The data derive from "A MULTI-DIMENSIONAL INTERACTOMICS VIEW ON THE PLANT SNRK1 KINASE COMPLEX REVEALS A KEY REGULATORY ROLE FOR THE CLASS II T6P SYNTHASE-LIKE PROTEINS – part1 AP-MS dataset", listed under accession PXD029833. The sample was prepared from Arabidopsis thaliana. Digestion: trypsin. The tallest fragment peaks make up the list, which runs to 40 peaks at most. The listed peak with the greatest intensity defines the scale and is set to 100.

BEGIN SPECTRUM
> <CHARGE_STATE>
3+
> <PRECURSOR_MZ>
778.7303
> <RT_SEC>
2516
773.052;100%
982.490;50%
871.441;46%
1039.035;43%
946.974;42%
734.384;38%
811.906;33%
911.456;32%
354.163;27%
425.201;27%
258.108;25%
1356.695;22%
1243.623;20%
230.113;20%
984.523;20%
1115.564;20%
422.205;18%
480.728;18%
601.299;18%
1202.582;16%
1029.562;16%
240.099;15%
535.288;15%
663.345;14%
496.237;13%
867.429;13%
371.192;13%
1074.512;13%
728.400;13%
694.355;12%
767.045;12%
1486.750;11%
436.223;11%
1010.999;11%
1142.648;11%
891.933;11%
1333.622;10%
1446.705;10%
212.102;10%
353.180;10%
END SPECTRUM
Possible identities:
#1 QELAAAQHEIQMLHAQIGSMK [99%]
Modifications: none
Elemental formula: C99H164N30O31S2
Theoretical neutral mass: 2333.1620 Da
Error: +3.0 ppm
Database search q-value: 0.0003
Neutral mass: 2333.169 Da
Stretches of unproven order: Q1-E2, A6-Q7, H8-E9, G18-K21
Fragment annotation: y4+ 422.205, y5+ +I 535.288, y6+ +Q 663.345, y7+ +A 734.384, y8+ +H 871.441, y8++ 436.223, y9+ +L 984.523, y10+ +M 1115.564, y11+ +Q 1243.623, y12+ +I 1356.695, y14++ +HE 811.906, y16++ +AQ 911.456, y17++ +A 946.974, y18++ +A 982.490, y19++ +L 1039.035, b2+ +QE 258.108, b3+ +L 371.192, y15-NH3++ 867.429, b2-H2O+ 240.099, b3-H2O+ 353.180, b3-NH3+ 354.163, b4-NH3+ 425.201, b5-NH3+ 496.237, b7-H2O+ 694.355, b9-H2O++ 480.728, b10-NH3+ 1074.512, b11-NH3+ 1202.582, b11-H2O++ 601.299, b12-NH3+ 1333.622, b13-NH3+ 1446.705, b16-NH3++ 891.933, a2+ 230.113, prec-NH3+++ 773.052